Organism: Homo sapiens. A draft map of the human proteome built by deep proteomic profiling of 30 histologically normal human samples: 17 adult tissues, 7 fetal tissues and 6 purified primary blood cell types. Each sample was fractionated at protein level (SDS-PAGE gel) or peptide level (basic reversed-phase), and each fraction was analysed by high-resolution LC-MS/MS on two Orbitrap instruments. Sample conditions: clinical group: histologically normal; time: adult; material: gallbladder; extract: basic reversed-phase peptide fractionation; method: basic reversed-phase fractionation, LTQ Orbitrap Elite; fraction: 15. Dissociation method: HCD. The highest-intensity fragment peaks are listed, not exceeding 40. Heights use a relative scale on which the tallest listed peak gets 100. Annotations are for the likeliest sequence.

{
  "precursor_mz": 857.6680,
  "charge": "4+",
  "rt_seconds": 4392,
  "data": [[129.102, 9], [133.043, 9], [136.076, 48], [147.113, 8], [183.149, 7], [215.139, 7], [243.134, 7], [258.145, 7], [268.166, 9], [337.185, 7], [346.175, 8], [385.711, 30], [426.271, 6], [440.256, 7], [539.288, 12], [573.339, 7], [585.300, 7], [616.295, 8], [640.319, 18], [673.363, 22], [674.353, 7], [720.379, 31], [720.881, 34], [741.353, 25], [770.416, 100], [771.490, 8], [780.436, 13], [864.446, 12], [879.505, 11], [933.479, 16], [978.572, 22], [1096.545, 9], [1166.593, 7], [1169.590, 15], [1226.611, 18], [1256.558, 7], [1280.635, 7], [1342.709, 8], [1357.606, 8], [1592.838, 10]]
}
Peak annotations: 673.363 [y_6] | 337.185 [y_6^2] | 770.416 [y_7] | 385.711 [y_7^2] | 933.479 [y_8] | 1096.545 [y_9] | 426.271 [b_4] | 573.339 [b_5] | 215.139 [internal IT] | 133.043 [imm. C(cam)] | 136.076 [imm. Y]
Best hit: KSPIFGPEEVNSVEGNSVSITC(cam)YYPPTSVNR
Confidence in the match: strong, 90%
Modifications: carbamidomethylation on C22 | Mass error: +0.8 ppm | Cleavages seen: 6 of 30 | From protein: Polymeric immunoglobulin receptor (PIGR, P01833) | Order not shown by the fragments: K1-I4, G6-C22, P26-R31